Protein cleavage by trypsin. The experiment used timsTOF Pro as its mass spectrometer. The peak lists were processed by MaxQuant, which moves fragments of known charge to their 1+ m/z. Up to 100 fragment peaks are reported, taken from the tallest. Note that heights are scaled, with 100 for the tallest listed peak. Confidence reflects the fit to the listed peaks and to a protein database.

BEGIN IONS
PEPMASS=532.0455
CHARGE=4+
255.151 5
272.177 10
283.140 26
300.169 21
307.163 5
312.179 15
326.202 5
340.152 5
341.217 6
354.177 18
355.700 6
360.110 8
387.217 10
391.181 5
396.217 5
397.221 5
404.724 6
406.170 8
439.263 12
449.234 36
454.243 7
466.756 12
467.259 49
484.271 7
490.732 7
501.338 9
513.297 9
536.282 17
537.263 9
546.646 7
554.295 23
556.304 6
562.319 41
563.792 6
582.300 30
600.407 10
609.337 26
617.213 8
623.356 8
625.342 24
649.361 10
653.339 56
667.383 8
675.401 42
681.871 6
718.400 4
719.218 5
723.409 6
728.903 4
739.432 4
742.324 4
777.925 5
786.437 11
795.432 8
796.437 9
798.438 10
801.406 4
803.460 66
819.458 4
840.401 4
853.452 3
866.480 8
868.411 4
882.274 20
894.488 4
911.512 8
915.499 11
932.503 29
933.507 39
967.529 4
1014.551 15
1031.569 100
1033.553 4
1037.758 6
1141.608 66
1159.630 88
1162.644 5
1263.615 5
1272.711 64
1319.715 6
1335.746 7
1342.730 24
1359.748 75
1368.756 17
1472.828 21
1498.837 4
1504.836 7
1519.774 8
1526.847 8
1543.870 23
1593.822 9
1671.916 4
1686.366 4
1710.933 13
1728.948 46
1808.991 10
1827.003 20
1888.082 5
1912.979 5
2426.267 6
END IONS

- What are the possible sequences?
  1. LWPGQALSLQVEQLLHHR, probability 0.99

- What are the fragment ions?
  272.177 is a2, 283.140 is int PGQ, 300.169 is b2, 312.179 is y2, 341.217 is int LQV, 354.177 is int PGQA, 387.217 is y9^3, 397.221 is b3, 449.234 is y3, 454.243 is b4, 466.756 is y7^2, 467.259 is int PGQAL, 484.271 is int EQLL, 554.295 is int PGQALS, 562.319 is y4, 582.300 is b5, 609.337 is y16^3, 625.342 is a6, 653.339 is b6, 675.401 is y5, 786.437 is y6-17, 803.460 is y6, 853.452 is b8, 932.503 is y7, 1014.551 is y8-17, 1031.569 is y8, 1141.608 is y9-18, 1159.630 is y9, 1272.711 is y10, 1342.730 is y11-17, 1359.748 is y11, 1472.828 is y12, 1526.847 is y13-17, 1543.870 is y13, 1671.916 is y14, 1710.933 is y15-18, 1728.948 is y15

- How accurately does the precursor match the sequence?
  Expected m/z 532.0471; deviation -3.0 ppm.

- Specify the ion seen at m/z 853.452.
  What appears at m/z 853.452 is b8, namely the first 8 residues (LWPGQALS), charge 1+.

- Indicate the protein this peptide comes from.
  Spermidine synthase (Srm, Q64674), residues 27 to 44.